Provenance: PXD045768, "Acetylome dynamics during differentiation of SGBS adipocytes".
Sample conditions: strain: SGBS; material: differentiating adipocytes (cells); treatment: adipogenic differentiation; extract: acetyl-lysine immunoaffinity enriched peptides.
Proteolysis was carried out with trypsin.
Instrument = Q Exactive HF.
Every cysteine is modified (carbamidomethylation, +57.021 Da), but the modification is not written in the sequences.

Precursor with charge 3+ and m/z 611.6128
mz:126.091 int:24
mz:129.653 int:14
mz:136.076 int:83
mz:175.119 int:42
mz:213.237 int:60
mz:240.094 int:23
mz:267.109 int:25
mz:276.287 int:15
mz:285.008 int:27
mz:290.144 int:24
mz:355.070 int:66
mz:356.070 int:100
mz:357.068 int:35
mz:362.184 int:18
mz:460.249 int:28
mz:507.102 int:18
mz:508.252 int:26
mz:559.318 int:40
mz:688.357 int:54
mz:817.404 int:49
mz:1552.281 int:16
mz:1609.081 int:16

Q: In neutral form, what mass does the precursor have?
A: 1831.817 Da, i.e. (m/z − 1.00728) × 3.

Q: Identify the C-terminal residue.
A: Arginine, R.

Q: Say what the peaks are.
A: y1 175.119 | y2 290.144 | y3 460.249 | y4 559.318 | y5 688.357 | y6 817.404 | b2 267.109 | b4 508.252 | b3-H2O 362.184 | immonium K(ac)-NH3 126.091 | immonium Y 136.076

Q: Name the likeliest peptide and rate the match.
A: HELQANCYEEVK[Acetyl]DR, 0.99